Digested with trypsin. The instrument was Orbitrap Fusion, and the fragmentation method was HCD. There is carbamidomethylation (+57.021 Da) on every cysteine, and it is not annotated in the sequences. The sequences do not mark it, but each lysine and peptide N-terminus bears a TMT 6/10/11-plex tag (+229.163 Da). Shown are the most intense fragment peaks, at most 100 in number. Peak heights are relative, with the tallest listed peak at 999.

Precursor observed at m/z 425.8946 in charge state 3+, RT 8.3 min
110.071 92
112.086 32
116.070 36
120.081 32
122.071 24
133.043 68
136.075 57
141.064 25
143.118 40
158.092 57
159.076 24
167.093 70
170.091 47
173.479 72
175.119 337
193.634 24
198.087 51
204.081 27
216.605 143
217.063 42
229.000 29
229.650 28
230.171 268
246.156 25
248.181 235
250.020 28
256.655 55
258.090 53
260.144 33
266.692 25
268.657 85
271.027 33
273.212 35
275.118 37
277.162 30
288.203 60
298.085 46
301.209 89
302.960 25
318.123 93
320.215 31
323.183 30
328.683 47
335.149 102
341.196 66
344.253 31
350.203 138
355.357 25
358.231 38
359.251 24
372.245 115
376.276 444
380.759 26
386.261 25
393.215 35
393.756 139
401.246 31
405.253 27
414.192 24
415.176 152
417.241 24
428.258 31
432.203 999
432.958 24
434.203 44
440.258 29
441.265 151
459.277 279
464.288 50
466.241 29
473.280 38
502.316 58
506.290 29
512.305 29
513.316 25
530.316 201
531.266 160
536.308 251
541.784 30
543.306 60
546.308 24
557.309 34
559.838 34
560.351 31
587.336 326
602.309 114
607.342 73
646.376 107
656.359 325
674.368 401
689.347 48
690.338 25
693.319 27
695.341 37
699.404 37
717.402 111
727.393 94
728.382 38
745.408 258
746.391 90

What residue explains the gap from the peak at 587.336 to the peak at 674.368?
The interval measures 87.032 and matches serine (S), residue mass 87.032.

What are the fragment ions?
mz,ion
175.119,y1
335.149,y2
432.203,y3
216.605,y3++
531.266,y4
602.309,y5
689.347,y6
301.209,b1
372.245,b2
459.277,b3
530.316,b4
587.336,b5
674.368,b6
745.408,b7
158.092,y1-NH3
318.123,y2-NH3
414.192,y3-H2O
415.176,y3-NH3
441.265,b3-H2O
512.305,b4-H2O
656.359,b6-H2O
727.393,b7-H2O
273.212,a1
344.253,a2
502.316,a4
646.376,a6
141.064,AS-H2O internal
159.076,AS internal
258.090,PC internal
112.086,imm(R-NH3)
133.043,imm(C(cam))
230.171,whole tag

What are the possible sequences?
AASAGSAVPCR 99%

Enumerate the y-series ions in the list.
y1, y2, y3, y4, y5 and y6.